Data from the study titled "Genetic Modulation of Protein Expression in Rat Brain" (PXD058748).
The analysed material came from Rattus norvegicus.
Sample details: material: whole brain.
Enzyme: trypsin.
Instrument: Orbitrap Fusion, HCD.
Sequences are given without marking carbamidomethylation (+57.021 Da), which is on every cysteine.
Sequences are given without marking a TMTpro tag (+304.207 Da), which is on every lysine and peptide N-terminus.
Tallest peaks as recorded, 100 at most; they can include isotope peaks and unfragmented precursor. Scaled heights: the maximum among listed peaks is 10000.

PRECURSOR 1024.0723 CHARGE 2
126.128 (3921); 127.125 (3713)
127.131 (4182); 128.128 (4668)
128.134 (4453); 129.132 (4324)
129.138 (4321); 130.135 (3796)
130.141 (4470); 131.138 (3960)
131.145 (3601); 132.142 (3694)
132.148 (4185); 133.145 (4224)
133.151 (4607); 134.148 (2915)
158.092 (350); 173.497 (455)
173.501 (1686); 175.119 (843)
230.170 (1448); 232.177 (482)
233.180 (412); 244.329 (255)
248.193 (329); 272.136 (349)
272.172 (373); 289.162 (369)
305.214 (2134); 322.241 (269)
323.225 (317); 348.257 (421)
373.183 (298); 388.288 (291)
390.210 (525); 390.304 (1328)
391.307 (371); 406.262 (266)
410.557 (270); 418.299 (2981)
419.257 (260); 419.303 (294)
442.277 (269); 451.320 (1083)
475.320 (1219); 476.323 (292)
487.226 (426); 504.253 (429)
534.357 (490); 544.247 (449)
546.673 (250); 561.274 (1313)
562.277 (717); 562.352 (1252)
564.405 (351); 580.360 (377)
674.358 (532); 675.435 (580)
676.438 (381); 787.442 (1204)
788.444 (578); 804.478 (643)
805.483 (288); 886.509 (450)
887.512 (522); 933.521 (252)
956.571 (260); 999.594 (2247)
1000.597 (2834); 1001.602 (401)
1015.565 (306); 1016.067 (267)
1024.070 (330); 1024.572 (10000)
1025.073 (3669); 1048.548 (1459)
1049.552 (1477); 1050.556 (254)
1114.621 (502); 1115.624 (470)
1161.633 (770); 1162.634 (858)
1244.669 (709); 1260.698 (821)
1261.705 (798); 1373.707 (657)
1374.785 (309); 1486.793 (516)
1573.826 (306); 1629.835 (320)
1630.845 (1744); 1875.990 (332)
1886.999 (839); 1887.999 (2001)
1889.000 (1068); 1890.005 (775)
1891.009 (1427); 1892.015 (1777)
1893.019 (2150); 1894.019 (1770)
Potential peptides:
1. LGSLEEDLVLIGNTGGR, probability 99%
Calculated monoisotopic mass: 2046.1282 Da
Mass error: +0.9 ppm
Bonds covered: 15 of 16
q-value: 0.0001
Source protein: Teneurin transmembrane protein 1 (Tenm1, A0ABK0LR19)
Observed mass: 2046.130 Da
Residues the ladder does not order: none
What each peak is: 126.128: reporter ion; 127.125: reporter ion; 127.131: reporter ion; 128.128: reporter ion; 128.134: reporter ion; 129.132: reporter ion; 129.138: reporter ion; 130.135: reporter ion; 130.141: reporter ion; 131.138: reporter ion; 131.145: reporter ion; 132.142: reporter ion; 132.148: reporter ion; 133.145: reporter ion; 133.151: reporter ion; 134.148: reporter ion; 158.092: y1-17; 175.119: y1; 272.136: y3-17; 289.162: y3; 305.214: whole tag; 373.183: y4-17; 390.210: y4; 390.304: a1; 391.307: a1 M+1; 418.299: b1; 419.303: b1 M+1; 475.320: b2; 476.323: b2 M+1; 487.226: y5-17; 504.253: y5; 534.357: a3; 544.247: y6-17; 561.274: y6; 562.277: y6 M+1; 562.352: b3; 674.358: y7; 675.435: b4; 676.438: b4 M+1; 787.442: y8; 788.444: y8 M+1; 804.478: b5; 805.483: b5 M+1; 886.509: y9; 933.521: b6; 999.594: y10; 1000.597: y10 M+1; 1001.602: y10 M+2; 1015.565: prec-17^2; 1016.067: prec-17^2 M+1; 1024.070: prec^2; 1048.548: b7; 1049.552: b7 M+1; 1050.556: b7 M+2; 1114.621: y11; 1115.624: y11 M+1; 1161.633: b8; 1162.634: b8 M+1; 1260.698: b9; 1261.705: b9 M+1; 1629.835: y16